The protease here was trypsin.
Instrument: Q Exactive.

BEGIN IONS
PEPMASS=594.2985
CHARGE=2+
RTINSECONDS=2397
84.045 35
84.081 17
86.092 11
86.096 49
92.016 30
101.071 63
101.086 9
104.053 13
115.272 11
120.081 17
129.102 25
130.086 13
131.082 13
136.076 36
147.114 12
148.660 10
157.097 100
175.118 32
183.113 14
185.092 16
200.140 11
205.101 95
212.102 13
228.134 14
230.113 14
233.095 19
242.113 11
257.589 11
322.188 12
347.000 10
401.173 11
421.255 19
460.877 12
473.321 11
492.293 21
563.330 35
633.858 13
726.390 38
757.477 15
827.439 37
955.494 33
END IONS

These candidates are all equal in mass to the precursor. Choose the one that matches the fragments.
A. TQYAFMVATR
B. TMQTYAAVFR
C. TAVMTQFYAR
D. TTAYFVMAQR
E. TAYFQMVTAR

B

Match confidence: secure
Annotated peaks:
* 84.045 = imm. Q-NH3
* 101.071 = imm. Q
* 104.053 = imm. M
* 120.081 = imm. F
* 136.076 = imm. Y
* 175.118 = y1
* 205.101 = a2
* 212.102 = int. QT-H2O
* 230.113 = int. QT
* 233.095 = b2
* 322.188 = y2
* 421.255 = y3
* 492.293 = y4
* 563.330 = y5
* 726.390 = y6
* 827.439 = y7
* 955.494 = y8